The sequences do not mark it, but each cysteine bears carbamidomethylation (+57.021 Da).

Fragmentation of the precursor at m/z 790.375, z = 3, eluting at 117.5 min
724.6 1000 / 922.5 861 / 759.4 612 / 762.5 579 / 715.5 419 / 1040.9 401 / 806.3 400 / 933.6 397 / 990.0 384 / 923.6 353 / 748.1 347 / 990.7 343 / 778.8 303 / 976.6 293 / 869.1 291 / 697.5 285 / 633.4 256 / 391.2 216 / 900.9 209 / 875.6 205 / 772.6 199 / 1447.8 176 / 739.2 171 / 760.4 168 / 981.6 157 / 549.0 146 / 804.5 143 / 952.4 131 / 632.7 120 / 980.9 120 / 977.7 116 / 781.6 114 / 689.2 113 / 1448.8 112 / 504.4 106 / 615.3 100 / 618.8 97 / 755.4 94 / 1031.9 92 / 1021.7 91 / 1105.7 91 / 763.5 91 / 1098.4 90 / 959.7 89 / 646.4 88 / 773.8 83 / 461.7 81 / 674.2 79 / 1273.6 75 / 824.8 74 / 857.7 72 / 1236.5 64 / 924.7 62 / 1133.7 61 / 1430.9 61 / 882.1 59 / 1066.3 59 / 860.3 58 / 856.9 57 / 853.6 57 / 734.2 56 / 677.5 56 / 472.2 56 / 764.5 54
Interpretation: RYPDNIYPNMETLEELTDR (firm)
Share of listed intensity explained: 72%
Protein match: Uncharacterized phosphatase PhoE (phoE, O07617)
Organism: Bacillus subtilis
Measured neutral mass: 2368.103 Da
Annotation: y(3) 391.2 | y(4) 504.4 | y(5) 633.4 | y(6) 762.5 | y(7) 875.6 | y(8) 976.6 | y(9) 1105.7 | y(10) 1236.5 | y(10)++ 618.8 | y(12) 1447.8 | y(12)++ 724.6 | y(13)++ 806.3 | b(5) 646.4 | b(6) 759.4 | b(7) 922.5 | b(7)++ 461.7 | b(9) 1133.7 | b(10)++ 632.7 | b(11)++ 697.5 | b(12)++ 748.1 | b(13)++ 804.5 | b(14)++ 869.1 | b(15)++ 933.6 | b(16)++ 990.0 | b(17)++ 1040.9 | y(5)-H2O 615.3 | y(12)-H2O++ 715.5 | y(14)-H2O++ 853.6 | b(6) 13C 760.4 | y(6) 13C 763.5 | b(7) 13C 923.6 | y(8) 13C 977.7 | y(12) 13C 1448.8

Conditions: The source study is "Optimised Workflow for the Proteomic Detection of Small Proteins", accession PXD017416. Taxonomy: Bacillus subtilis subsp. subtilis str. 168. Sample details: strain: 168 trp+; material: cells; extract: trypsin digest; method: LTQ Orbitrap Elite, CID. The protein sample was treated with trypsin for digestion. Note that fragmentation was by CID. Fragment m/z values are accurate only to about 0.5.